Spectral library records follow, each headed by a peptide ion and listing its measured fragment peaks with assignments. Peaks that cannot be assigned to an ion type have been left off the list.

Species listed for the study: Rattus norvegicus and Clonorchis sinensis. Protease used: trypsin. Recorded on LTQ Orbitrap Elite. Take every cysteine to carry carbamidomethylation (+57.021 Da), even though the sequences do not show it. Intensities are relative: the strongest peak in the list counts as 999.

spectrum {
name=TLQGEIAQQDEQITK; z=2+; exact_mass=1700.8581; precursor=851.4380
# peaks
101.071, 361 = immonium Q;
102.055, 106 = immonium E;
129.102, 316 = y1-H2O;
130.086, 140 = y1-NH3;
147.113, 374 = y1;
187.144, 999 = a2;
197.128, 111 = b2-H2O;
215.139, 278 = b2;
230.154, 62 = y2-H2O;
248.160, 258 = y2;
297.119, 97 = internal QGE-H2O;
300.155, 97 = internal GEI;
315.130, 351 = internal QGE;
343.199, 93 = b3;
355.125, 220 = internal QDE-H2O;
361.246, 75 = y3;
373.135, 222 = internal QDE;
383.194, 112 = b4-NH3;
400.218, 79 = b4;
472.278, 86 = y4-NH3;
489.309, 67 = y4;
501.193, 136 = internal QQDE;
618.341, 77 = y5;
733.380, 70 = y6;
1060.531, 73 = y9
}
Conf.: 0.99

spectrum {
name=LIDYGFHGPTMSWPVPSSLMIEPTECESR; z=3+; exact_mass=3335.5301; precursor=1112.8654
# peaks
110.072, 359 = immonium H;
120.082, 411 = immonium F;
157.098, 80 = internal PS-CO;
159.093, 999 = immonium W;
167.083, 120 = internal PS-H2O;
169.135, 278 = internal PV-CO;
175.120, 222 = y1;
185.094, 137 = internal PS;
197.130, 139 = internal PV;
199.182, 275 = a2;
201.125, 65 = internal SL;
215.140, 66 = internal IE-CO;
227.177, 134 = b2;
243.135, 72 = internal IE;
254.115, 487 = internal PSS-H2O;
262.153, 265 = y2;
272.126, 272 = internal PSS;
274.122, 80 = internal SW;
290.083, 79 = internal EC;
342.206, 85 = b3;
385.211, 208 = internal PSSL;
516.253, 108 = internal PSSLM;
551.227, 175 = y4;
846.415, 103 = b7;
861.346, 114 = y7-NH3;
878.372, 685 = y7;
903.441, 118 = b8;
989.406, 105 = y8-H2O;
1007.415, 275 = y8;
1120.500, 234 = y9;
1251.541, 219 = y10;
1301.610, 110 = b12-H2O;
1319.620, 87 = b12;
1635.746, 278 = y14
}
Conf.: 0.99